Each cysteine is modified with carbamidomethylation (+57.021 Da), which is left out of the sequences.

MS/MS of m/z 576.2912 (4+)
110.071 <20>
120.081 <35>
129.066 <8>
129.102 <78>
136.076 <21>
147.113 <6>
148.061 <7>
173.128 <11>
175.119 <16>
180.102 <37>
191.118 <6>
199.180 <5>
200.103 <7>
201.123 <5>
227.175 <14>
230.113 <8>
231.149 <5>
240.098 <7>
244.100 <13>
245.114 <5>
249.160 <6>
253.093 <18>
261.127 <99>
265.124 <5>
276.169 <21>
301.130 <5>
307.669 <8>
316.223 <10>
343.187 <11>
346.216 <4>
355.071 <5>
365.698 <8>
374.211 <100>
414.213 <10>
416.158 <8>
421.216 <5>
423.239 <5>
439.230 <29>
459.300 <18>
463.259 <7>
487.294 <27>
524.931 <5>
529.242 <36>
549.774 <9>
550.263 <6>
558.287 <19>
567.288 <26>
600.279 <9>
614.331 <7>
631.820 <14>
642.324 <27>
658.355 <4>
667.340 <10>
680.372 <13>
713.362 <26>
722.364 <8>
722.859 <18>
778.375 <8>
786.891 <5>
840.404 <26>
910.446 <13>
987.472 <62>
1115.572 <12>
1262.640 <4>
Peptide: LYHDIAQQAFKFCLQYTR
Confidence in the match: 0.99
Modifications: only the fixed ones; Elemental formula: C106H156N28O28S; Calculated mass: 2301.1365 Da; Mass error: -0.3 ppm; Matched intensity: 48%; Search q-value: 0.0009; Protein: Eukaryotic translation initiation factor 3 subunit A (EIF3A, Q14152); Location: 173-190; Neutral mass: 2301.136 Da
Assigned peaks:
imm H: 110.071
imm F: 120.081
imm Y: 136.076
y1: 175.119
int. AQ: 200.103
a2: 249.160
int. HD: 253.093
b4++: 265.124
y2: 276.169
int. YH: 301.130
b3: 414.213
int. YHD: 416.158
b7++: 421.216
int. FKF: 423.239
y3: 439.230
b4: 529.242
y8-NH3++: 549.774
y4-NH3: 550.263
y8++: 558.287
y4: 567.288
a5: 614.331
y9++: 631.820
b5: 642.324
y10++: 667.340
y5: 680.372
b6: 713.362
y11-H2O++: 722.364
y12-NH3++: 786.891
y6: 840.404
y7: 987.472
y8: 1115.572
y9: 1262.640

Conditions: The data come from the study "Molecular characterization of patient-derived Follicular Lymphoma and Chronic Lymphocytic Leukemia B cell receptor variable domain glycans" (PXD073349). Species of origin: Homo sapiens. Sample details: material: B cell receptor immunoglobulin (gel band); isotype: IgM. The proteins were cleaved with trypsin. MS instrument: Orbitrap Exploris 480.